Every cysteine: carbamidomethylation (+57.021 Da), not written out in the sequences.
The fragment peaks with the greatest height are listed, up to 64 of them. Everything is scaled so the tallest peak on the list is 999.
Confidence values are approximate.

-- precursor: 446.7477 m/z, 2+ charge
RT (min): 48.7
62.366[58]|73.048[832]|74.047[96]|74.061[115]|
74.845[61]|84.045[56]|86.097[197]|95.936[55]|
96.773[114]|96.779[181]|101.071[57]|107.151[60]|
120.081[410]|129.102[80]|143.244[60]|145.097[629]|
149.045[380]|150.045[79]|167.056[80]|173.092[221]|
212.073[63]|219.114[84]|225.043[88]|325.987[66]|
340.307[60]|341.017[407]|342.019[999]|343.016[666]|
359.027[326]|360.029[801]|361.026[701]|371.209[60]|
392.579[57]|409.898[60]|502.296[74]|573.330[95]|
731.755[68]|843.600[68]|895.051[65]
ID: TAFALQNK
Match probability: 90%
Theoretical neutral mass: 891.4814 Da
Error: -0.6 ppm
Protein match: D-aminopeptidase (dppA, P26902)
Protein's organism: Bacillus subtilis
Peak labels:
502.30	y4
573.33	y5
173.09	b2
129.10	y1-H2O
74.06	a1
145.10	a2
84.05	imm Q-NH3
86.10	imm L/I
101.07	imm Q
120.08	imm F

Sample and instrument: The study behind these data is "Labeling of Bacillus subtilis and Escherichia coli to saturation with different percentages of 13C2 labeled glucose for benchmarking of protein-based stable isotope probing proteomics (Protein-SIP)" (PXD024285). The study's record names Escherichia coli and Bacillus subtilis subsp. subtilis 6051-HGW. Experimental condition: strain: ATCC 6051; material: cells; medium: Bacillus minimal medium with glucose; treatment: glucose-2-13C labeling; dose: 0% 13C2 glucose (natural abundance). The protein sample was treated with trypsin for digestion. Instrument = Q Exactive Plus; fragmentation = HCD.